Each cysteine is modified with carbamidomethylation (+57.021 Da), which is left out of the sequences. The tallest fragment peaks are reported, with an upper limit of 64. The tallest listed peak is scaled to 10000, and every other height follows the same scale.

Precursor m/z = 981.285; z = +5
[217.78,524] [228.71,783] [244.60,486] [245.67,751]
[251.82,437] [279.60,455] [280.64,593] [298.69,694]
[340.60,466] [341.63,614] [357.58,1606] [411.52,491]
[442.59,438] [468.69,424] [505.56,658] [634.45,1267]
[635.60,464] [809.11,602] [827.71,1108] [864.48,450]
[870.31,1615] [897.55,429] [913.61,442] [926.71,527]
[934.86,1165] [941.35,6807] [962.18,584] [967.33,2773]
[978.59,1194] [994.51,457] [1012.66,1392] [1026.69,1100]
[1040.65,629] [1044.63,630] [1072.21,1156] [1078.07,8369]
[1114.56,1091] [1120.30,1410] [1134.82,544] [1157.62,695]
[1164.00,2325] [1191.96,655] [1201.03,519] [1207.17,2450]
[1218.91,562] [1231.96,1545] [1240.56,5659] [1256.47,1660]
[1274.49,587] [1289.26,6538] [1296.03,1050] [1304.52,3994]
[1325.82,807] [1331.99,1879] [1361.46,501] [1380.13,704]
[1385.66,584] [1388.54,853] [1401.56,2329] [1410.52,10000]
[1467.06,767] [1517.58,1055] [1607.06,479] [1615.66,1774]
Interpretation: LNEIDYYEPFMEEPVTIPDKPNSEEEIVQFLEEHRRPTLR
Estimated probability: 90%
Modifications: none
Elemental formula: C219H333N55O71S
Protein: Calsequestrin (CASQ1, A0A6J0U028)
Precursor neutral mass: 4901.389 Da
Order taken from the database: L1-E8, P9-F10, M11-E13, P14-V15, P18-D19, P21-N22, S23-E24, I27-R40
Peak annotations: 897.55 = y14^2 | 962.18 = y15^2 | 978.59 = y24^3 | 1026.69 = y16^2 | 1040.65 = b8 | 1120.30 = y28^3 or b9-NH3 | 1134.82 = y18^2 | 1207.17 = y30^3 | 1240.56 = y20^2 | 1304.52 = y21^2 | 1401.56 = y23-H2O^2 or y23-NH3^2 | 1410.52 = y23^2 | 1467.06 = y24^2 | 1517.58 = y25^2 | 1615.66 = y27^2

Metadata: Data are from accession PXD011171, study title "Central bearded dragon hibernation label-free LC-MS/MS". The sample was sourced from Pogona vitticeps. Enzyme used for proteolysis: trypsin. Mass spectrometer: Orbitrap Fusion Lumos. Fragment tolerance: 0.5 m/z.